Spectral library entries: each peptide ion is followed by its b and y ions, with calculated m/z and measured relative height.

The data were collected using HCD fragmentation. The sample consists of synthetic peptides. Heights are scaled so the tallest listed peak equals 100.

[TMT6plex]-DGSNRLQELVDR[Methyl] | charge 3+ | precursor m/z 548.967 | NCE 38
886.50 12 = y7
773.42 17 = y6
728.88 62 = b11(2+)
671.37 17 = b10(2+)
650.85 50 = y11(2+)
645.36 21 = y5
622.34 20 = y10(2+)
621.84 27 = b9(2+)
603.29 9 = b4
578.83 2 = y9(2+)
565.29 34 = b8(2+)
521.80 3 = y8(2+)
516.31 25 = y4
500.77 7 = b7(2+)
489.25 14 = b3
436.74 3 = b6(2+)
403.23 14 = y3
402.22 9 = b2
380.20 20 = b5(2+)
345.20 14 = b1
304.16 8 = y2
189.13 100 = y1

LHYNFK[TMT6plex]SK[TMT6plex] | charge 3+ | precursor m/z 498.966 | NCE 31
622.87 100 = y6(2+)
541.34 34 = y5(2+)
516.80 2 = b6(2+)
484.32 8 = y4(2+)
414.21 6 = b3
410.79 4 = y3(2+)
376.28 18 = y1
251.15 28 = b2

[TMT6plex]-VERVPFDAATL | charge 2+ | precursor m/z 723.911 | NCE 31
1214.67 5 = b9
1143.64 3 = b8
1118.58 3 = y10
1072.60 4 = b7
989.54 2 = y9
734.37 3 = y7
713.45 4 = b4
658.36 30 = b10(2+)
614.38 4 = b3
607.84 29 = b9(2+)
572.32 16 = b8(2+)
536.80 100 = b7(2+)
479.29 3 = b6(2+)
458.28 3 = b2
329.24 4 = b1
233.15 14 = y2
132.10 2 = y1

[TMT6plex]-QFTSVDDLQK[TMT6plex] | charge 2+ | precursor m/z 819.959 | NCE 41
1281.69 15 = y9
1263.64 8 = b9
1135.58 12 = b8
1134.62 12 = y8
1033.57 13 = y7
1022.50 52 = b7
946.54 7 = y6
907.47 27 = b6
847.47 18 = y5
792.45 11 = b5
732.45 33 = y4
693.38 29 = b4
617.42 59 = y3
606.34 31 = b3
505.30 39 = b2
504.33 34 = y2
376.28 60 = y1
358.23 100 = b1

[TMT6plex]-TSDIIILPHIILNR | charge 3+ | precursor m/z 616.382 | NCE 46
1088.69 1 = y9
985.61 1 = b7
975.61 2 = y8
872.53 8 = b6
862.53 16 = y7
765.47 7 = y6
759.45 40 = b5
715.45 1 = y12(2+)
646.36 64 = b4
628.41 18 = y5
533.28 100 = b3
515.33 15 = y4
418.25 3 = b2
402.25 5 = y3
383.24 4 = y6(2+)
331.22 3 = b1
289.16 3 = y2
175.12 10 = y1

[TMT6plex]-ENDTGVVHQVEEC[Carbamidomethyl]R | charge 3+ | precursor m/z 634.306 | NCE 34
1056.49 13 = y8
957.42 55 = y7
944.49 89 = b7
845.42 100 = b6
820.36 83 = y6
783.88 13 = b12(2+)
746.35 74 = b5
719.36 12 = b11(2+)
692.30 72 = y5
689.33 7 = b4
657.32 15 = y11(2+)
654.84 9 = b10(2+)
605.31 40 = b9(2+)
593.23 31 = y4
588.28 39 = b3
541.28 29 = b8(2+)
528.75 15 = y8(2+)
479.21 75 = y7(2+)
473.26 3 = b2
464.19 14 = y3
359.21 6 = b1
335.15 31 = y2
175.12 8 = y1

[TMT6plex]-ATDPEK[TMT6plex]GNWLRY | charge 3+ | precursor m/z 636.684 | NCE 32
808.41 1 = y6
804.42 3 = y11(2+)
785.94 3 = b10(2+)
743.38 2 = b5
729.39 4 = b9(2+)
696.39 100 = y9(2+)
637.35 87 = y4
636.35 15 = b8(2+)
583.34 5 = y7(2+)
579.33 1 = b7(2+)
550.82 2 = b6(2+)
517.28 57 = b3
402.26 1 = b2
301.21 2 = b1

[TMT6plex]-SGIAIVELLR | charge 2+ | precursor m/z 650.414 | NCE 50
983.62 1 = y9
899.54 6 = b7
813.52 3 = y7
770.50 12 = b6
671.43 47 = b5
629.40 3 = y5
558.34 100 = b4
487.31 51 = b3
401.29 19 = y3
374.22 37 = b2
317.20 16 = b1
288.20 9 = y2
175.12 78 = y1

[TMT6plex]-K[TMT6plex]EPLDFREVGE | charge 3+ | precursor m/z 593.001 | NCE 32
1190.57 2 = y10
1061.53 15 = y9
964.47 2 = y8
851.39 4 = y7
815.47 1 = b10(2+)
736.36 53 = y6
716.47 2 = b2
594.86 6 = b6(2+)
587.43 3 = b1
521.32 100 = b5(2+)
463.81 8 = b4(2+)
407.27 3 = b3(2+)
358.74 47 = b2(2+)
294.22 10 = b1(2+)
205.08 8 = y2
148.06 5 = y1

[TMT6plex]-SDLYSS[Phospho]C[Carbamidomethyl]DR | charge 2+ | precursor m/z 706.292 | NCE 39
795.41 4 = b5
708.38 45 = b4
545.31 56 = b3
450.18 10 = y3
432.23 100 = b2
317.20 15 = b1
290.15 7 = y2
175.12 81 = y1

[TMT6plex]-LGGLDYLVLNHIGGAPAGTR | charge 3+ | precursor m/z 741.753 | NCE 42
1287.75 4 = b10
1262.70 2 = y13
1173.71 4 = b9
1163.63 4 = y12
1060.62 17 = b8
1050.54 8 = y11
961.56 38 = b7
936.50 10 = y10
848.47 59 = b6
799.44 34 = y9
712.91 1 = b11(2+)
686.36 80 = y8
685.41 100 = b5
629.34 10 = y7
572.32 3 = y6
570.38 9 = b4
501.28 15 = y5
468.75 2 = y10(2+)
457.30 10 = b3
404.23 2 = y4
400.28 4 = b2
343.25 13 = b1
333.19 3 = y3
276.17 1 = y2
175.12 16 = y1

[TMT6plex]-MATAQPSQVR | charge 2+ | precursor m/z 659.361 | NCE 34
1143.60 23 = b9
1044.53 24 = b8
957.51 80 = y9
916.48 25 = b7
886.47 40 = y8
785.43 17 = y7
732.39 100 = b5
714.39 18 = y6
604.33 36 = b4
586.33 31 = y5
533.30 30 = b3
432.25 31 = b2
361.21 64 = b1
175.12 91 = y1

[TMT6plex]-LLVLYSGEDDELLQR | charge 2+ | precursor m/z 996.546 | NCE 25
1817.97 3 = b14
1689.91 3 = b13
1649.84 14 = y14
1576.83 5 = b12
1536.75 18 = y13
1463.75 8 = b11
1437.69 36 = y12
1334.70 22 = b10
1324.60 37 = y11
1219.68 18 = b9
1161.54 34 = y10
1104.65 10 = b8
1074.51 21 = y9
1017.48 4 = y8
918.59 22 = b6
888.44 11 = y7
831.55 42 = b5
773.42 40 = y6
668.49 77 = b4
658.39 61 = y5
555.41 100 = b3
529.35 22 = y4
456.34 77 = b2
416.26 7 = y3
343.25 64 = b1
303.18 8 = y2
175.12 27 = y1